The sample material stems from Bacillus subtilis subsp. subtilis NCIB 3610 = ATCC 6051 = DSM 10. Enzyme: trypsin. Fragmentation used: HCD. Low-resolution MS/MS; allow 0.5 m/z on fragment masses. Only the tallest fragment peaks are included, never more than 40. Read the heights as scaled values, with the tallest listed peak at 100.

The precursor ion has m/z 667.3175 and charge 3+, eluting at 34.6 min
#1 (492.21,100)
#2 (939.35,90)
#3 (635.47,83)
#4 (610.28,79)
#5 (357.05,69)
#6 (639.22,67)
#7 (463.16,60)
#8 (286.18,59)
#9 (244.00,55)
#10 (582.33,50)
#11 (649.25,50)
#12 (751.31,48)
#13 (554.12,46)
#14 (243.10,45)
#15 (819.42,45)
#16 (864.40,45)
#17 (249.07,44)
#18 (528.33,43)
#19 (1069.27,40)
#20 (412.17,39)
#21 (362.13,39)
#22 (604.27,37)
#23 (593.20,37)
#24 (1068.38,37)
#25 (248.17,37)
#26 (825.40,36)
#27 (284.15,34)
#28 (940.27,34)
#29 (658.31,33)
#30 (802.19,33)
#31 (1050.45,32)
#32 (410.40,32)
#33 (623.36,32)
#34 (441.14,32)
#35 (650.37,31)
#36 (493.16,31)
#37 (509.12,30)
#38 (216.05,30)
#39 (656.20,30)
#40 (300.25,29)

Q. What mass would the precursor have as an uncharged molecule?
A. (m/z − 1.00728) × 3 = 1998.931 Da.

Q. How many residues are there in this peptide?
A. Number of residues: 18.

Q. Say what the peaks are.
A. 939.35 y9, 610.28 y5, 463.16 y4, 819.42 b7, 528.33 b5, 362.13 y3, 1068.38 y10, 248.17 y2, 825.40 y7, 940.27 y9 13C, 656.20 b6

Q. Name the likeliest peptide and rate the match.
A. GQDQVQYLEGGSQFTNTK (99%)